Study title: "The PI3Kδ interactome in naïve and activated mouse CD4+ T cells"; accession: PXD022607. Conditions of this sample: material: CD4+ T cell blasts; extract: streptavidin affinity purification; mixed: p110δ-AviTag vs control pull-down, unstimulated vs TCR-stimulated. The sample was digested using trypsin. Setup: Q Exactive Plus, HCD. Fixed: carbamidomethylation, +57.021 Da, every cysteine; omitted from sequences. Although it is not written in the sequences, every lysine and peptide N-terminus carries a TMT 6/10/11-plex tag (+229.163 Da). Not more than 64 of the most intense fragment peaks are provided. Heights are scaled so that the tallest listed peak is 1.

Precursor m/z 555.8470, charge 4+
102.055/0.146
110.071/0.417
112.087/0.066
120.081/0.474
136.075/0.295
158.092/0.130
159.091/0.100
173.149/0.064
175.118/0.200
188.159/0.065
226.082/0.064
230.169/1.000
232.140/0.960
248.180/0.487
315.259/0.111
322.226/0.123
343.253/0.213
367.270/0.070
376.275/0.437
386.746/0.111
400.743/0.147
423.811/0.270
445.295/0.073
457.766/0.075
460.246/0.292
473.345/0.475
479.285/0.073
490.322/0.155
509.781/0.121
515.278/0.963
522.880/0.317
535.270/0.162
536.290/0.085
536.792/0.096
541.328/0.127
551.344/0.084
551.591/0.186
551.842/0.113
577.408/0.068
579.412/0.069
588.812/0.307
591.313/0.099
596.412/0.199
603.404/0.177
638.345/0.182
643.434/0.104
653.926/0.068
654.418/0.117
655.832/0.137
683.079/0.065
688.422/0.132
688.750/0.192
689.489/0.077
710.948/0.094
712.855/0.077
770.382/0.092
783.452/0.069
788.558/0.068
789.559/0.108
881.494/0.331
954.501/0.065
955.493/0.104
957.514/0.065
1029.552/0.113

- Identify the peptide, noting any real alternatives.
  RATLENDFVVLKK (0.99)

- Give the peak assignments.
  {"230.17": "tag ion", "515.28": "b7 2+", "473.35": "y4 2+", "120.08": "F immonium", "376.28": "y1", "522.88": "y5 2+", "588.81": "b8 2+", "423.81": "y3 2+", "596.41": "y6 2+", "551.59": "precursor-NH3 4+", "638.35": "b9 2+", "400.74": "b5 2+", "102.06": "E immonium", "541.33": "b3-NH3", "654.42": "b4-NH3", "1029.55": "b7", "551.84": "precursor-NH3 4+ 13C", "710.95": "y8 2+", "551.34": "precursor-H2O 4+", "457.77": "b6 2+", "367.27": "y2 2+", "783.45": "b5-NH3", "653.93": "y7 2+", "112.09": "R-NH3 immonium"}

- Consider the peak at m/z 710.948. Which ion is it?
  m/z 710.948 corresponds to y8 2+, i.e. the last 8 residues (NDFVVLKK), charge 2+.

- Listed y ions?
  y1, y2, y3, y4, y5, y6, y7 and y8.

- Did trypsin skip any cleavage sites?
  2 skipped, after R1 and K12.